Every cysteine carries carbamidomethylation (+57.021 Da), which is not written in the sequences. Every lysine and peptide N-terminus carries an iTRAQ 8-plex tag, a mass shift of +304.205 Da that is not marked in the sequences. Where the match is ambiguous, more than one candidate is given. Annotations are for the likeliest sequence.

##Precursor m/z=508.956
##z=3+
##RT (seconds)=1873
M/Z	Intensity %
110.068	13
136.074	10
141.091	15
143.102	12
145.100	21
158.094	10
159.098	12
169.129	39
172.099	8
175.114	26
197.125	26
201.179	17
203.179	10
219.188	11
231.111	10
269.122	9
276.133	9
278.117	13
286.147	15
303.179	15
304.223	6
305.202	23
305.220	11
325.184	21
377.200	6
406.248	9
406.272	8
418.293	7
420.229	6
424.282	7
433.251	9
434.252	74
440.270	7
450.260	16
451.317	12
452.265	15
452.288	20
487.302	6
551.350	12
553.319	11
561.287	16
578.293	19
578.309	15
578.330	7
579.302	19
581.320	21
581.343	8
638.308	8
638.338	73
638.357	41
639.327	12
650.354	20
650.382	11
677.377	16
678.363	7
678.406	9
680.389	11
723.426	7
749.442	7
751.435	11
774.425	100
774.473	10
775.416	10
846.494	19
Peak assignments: {"y2": 303.179, "y4": 578.309, "y5": 677.377, "y6": 774.425, "b1": 434.252, "b2": 581.320, "b3": 638.338, "b4": 751.435, "y1-NH3": 158.094, "y2-NH3": 286.147, "y4-NH3": 561.287, "a2": 553.319}
Best candidate: EFGIPVQFQR
Probability: 0.99
Intensity explained: 35%
Measured neutral mass: 1523.846 Da
Order taken from the database: Q7-F8, Q9-R10

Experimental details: Origin (species): Arachis hypogaea. The digesting enzyme was trypsin. Analysis was carried out on TripleTOF 5600.